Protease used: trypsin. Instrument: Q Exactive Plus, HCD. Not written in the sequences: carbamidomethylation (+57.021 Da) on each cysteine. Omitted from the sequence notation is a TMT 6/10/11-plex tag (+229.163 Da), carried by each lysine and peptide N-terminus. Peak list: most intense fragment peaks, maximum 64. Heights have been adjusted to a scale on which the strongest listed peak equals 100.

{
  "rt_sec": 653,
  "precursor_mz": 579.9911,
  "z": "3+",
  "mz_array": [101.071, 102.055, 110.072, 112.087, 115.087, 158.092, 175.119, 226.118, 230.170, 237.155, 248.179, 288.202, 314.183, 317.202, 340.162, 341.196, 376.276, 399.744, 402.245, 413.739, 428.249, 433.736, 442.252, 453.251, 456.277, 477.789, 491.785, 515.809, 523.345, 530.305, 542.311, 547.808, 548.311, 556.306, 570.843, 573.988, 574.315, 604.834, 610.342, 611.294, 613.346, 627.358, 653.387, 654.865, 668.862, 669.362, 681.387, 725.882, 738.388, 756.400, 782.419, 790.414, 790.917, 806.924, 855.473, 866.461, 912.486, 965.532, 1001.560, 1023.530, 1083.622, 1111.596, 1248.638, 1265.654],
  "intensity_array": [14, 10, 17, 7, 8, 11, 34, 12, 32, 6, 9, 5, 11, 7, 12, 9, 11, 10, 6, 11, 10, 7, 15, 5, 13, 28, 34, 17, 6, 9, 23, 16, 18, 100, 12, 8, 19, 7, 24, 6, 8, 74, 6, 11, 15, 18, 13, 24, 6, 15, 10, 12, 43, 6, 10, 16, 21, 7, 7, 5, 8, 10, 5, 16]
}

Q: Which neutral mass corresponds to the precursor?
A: By the relation M = (m/z − 1.00728) × 3, M is 1736.951 Da.

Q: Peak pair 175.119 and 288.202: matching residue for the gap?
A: The peaks are 113.083 apart, matching leucine or isoleucine (L/I) with residue mass 113.084.

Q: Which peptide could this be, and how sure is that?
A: SRPGAQGVEPQNLR
Est. probability: 98%

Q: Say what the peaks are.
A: 101.07 imm(Q); 102.06 imm(E); 112.09 imm(R-NH3); 158.09 y_1-NH3; 175.12 y_1; 226.12 int. PQ; 230.17 cleaved tag; 237.16 b_2^2; 288.20 y_2; 314.18 y_5^2; 317.20 b_1; 340.16 int. PQN; 341.20 b_5-NH3^2; 402.25 y_3; 413.74 b_6^2; 433.74 b_7-NH3^2; 442.25 b_7^2; 456.28 b_2-NH3; 491.79 b_8^2; 530.31 y_4; 556.31 b_9^2; 573.99 parent-H2O^3; 574.32 parent-NH3^3; 604.83 b_10^2; 610.34 b_4-NH3; 627.36 y_5; 668.86 b_11^2; 669.36 b_11^2 isotope; 681.39 b_5-NH3; 725.88 b_12^2; 738.39 y_6-H2O; 756.40 y_6; 782.42 b_13^2; 855.47 y_7; 866.46 b_7-NH3; 912.49 y_8; 965.53 b_8-NH3; 1023.53 y_9-NH3; 1111.60 b_9; 1248.64 y_12-NH3; 1265.65 y_12

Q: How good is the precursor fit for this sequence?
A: Computed m/z 579.9901, giving +1.7 ppm error.

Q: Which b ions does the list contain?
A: b1, b2, b6, b7, b8, b9, b10, b11, b12 and b13.